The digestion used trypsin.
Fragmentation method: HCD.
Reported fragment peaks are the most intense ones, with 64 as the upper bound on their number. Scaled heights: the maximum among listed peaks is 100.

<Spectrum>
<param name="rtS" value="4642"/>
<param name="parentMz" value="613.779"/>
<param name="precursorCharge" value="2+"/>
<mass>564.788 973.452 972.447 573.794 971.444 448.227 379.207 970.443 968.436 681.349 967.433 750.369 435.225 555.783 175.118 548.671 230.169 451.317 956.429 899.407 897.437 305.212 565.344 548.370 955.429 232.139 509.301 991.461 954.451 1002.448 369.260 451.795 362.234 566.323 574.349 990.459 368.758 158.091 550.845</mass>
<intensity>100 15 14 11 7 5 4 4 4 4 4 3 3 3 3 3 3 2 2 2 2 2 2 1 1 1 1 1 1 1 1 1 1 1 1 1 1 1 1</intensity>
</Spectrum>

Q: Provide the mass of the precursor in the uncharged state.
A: In daltons, 1225.543, from (m/z − 1.00728) × 2.

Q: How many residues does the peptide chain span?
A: 8 residues in total.

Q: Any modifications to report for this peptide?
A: Yes. Present: a TMTpro tag on the N-terminus and phosphorylation on S5.

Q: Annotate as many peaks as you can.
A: 158.091: y1-NH3; 175.118: y1; 232.139: y2; 305.212: tag ion; 362.234: b1; 379.207: y3; 448.227: y4-H3PO4; 509.301: b2; 564.788: parent-H3PO4^2+; 566.323: b3; 681.349: b4; 750.369: b5-H3PO4; 897.437: b6-H3PO4; 954.451: b7-H3PO4

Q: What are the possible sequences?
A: [TMTpro]-GFGDS[Phospho]FGR
Est. probability: 0.99

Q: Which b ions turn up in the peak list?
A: b1, b2, b3 and b4.

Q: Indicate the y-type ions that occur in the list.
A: y1, y2 and y3.

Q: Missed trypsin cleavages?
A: Count: 0.

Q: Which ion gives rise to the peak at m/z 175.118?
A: The peak at m/z 175.118 comes from y1, that is, the last residue (R), charge 1+.